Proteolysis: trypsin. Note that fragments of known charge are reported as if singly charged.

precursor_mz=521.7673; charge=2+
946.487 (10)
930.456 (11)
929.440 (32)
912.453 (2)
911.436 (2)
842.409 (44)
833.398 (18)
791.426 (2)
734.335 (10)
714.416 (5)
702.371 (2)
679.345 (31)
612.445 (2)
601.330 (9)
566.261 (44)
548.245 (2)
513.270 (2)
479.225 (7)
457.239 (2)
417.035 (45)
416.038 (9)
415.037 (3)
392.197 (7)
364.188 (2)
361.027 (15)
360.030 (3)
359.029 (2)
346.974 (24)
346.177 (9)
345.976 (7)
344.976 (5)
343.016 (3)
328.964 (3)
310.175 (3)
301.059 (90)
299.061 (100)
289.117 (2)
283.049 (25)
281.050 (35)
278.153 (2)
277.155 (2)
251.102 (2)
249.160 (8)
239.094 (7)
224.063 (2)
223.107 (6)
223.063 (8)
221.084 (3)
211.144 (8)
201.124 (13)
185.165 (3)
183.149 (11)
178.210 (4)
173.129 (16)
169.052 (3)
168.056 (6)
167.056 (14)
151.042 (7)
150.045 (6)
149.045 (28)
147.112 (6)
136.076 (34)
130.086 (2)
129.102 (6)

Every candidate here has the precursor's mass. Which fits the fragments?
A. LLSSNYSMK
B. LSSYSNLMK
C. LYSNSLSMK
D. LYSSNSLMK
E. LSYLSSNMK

Candidate E, LSYLSSNMK. Matched b and y ions stand at 3 for A, 5 for B, 6 for C, 6 for D and 10 for E.

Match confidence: 99%
Fragment ions:
m/z 129.102: y1-H2O+
m/z 130.086: y1-NH3+
m/z 136.076: immonium Y
m/z 147.112: y1+
m/z 173.129: a2+
m/z 201.124: b2+
m/z 278.153: y2+
m/z 289.117: int(SSN)
m/z 346.177: b3-H2O+
m/z 364.188: b3+
m/z 392.197: y3+
m/z 479.225: y4+
m/z 548.245: y5-H2O+
m/z 566.261: y5+
m/z 679.345: y6+
m/z 842.409: y7+
m/z 911.436: y8-H2O+
m/z 929.440: y8+